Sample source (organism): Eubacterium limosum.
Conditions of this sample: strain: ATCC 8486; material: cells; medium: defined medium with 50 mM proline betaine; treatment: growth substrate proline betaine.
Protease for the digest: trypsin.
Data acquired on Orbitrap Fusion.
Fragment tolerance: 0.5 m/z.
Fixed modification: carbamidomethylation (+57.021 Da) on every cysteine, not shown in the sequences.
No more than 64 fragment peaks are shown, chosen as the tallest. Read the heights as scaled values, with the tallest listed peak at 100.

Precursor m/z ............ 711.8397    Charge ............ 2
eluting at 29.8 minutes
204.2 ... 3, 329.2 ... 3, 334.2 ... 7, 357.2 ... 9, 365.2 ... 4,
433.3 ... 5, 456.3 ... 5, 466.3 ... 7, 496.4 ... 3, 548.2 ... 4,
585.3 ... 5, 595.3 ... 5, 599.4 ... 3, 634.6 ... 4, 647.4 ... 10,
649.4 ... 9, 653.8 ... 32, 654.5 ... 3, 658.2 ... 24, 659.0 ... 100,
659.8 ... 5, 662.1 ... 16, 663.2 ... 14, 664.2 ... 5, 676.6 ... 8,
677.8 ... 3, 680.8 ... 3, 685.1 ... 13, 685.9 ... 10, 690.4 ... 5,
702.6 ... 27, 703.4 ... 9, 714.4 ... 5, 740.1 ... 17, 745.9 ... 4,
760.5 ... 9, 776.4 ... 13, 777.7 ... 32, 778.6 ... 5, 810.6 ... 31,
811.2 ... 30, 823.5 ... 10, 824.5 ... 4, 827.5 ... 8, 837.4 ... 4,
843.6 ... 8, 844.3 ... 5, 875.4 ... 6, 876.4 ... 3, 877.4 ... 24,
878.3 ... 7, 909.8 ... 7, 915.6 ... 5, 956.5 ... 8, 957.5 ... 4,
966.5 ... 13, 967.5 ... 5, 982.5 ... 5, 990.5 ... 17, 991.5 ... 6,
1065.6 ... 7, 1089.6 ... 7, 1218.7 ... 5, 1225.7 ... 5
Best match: GYLVDVIDDGDNK
Assignment confidence: 0.90
Also possible: none in contention
Elemental formula: C61H95N15O24 | Theoretical neutral mass: 1421.6674 Da | Explained intensity: 13% | Cleavages seen: 3 of 12
Ions assigned:
334.2: b3+
647.4: b6+
702.6: parent-H2O++
760.5: b7+
776.4: y7+
990.5: y9+ or b9+
1089.6: y10+